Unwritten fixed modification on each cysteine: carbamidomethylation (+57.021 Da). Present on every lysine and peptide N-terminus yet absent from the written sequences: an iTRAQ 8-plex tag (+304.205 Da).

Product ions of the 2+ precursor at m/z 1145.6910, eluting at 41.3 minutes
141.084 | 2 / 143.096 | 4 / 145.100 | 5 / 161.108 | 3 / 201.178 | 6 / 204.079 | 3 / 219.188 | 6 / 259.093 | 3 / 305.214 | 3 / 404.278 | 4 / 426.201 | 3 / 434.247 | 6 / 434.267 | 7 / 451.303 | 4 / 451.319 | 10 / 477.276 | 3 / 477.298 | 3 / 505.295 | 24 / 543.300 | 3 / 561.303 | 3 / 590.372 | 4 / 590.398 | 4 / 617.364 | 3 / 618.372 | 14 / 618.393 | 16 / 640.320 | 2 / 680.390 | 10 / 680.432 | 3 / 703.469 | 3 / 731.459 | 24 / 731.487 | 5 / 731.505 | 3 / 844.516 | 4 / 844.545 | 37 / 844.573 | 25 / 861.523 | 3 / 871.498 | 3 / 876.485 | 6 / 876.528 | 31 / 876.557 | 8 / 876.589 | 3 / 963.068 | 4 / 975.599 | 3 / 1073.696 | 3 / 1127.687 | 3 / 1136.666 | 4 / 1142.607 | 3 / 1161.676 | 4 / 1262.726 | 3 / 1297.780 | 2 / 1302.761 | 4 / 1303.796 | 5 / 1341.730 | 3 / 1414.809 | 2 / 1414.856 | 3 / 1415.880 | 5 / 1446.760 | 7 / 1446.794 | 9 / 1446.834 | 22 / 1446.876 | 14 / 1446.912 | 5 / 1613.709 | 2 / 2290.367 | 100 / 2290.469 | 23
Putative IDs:
#1 EAIILPSTWVPVGGDK (confidence 0.99)
Elemental formula: C92[13C]14H172N24[15N]2O29
Error: +21.0 ppm
Intensity explained: 30%
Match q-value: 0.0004
Order taken from the database: P6-S7, W9-V10, P11-V12, G13-D15
Matched peaks:
m/z 305.214: whole tag
m/z 426.201: PVGGD internal
m/z 434.247: b1
m/z 451.319: y1
m/z 477.298: a2
m/z 505.295: b2
m/z 590.372: a3
m/z 618.372: b3
m/z 680.390: y4
m/z 703.469: a4
m/z 731.459: b4
m/z 844.545: b5
m/z 1136.666: parent-H2O^2
m/z 1161.676: y8
m/z 1262.726: y9
m/z 1414.809: b10
m/z 1446.794: y11

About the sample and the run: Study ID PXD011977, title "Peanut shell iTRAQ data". Organism of origin: Arachis hypogaea. Experimental condition: run type: fraction series; material: shell; extract: high-pH reversed-phase peptide fraction; itraq channels: mixed treatment conditions. Proteins were cut into peptides with trypsin. MS instrument: TripleTOF 5600.